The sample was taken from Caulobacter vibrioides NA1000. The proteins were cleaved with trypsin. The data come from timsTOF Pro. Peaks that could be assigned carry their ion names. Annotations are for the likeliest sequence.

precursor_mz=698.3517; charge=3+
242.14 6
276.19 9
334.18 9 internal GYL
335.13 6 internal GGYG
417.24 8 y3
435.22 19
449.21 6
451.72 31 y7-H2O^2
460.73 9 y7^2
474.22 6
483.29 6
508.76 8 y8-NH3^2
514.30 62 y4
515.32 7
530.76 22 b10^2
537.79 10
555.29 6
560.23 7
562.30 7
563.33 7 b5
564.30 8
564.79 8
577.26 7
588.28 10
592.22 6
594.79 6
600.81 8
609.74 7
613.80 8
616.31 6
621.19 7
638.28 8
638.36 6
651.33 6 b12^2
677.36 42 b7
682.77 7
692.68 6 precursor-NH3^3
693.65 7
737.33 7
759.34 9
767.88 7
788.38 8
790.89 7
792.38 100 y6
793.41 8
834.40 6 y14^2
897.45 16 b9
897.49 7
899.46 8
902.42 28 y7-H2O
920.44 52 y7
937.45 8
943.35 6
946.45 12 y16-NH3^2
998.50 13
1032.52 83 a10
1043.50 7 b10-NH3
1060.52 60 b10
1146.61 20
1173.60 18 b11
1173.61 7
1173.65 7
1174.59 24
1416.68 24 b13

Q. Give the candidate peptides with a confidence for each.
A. ALQLHGGYGYLQDYPLER - confident

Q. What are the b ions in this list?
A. b5, b7, b9, b10, b11, b12 and b13.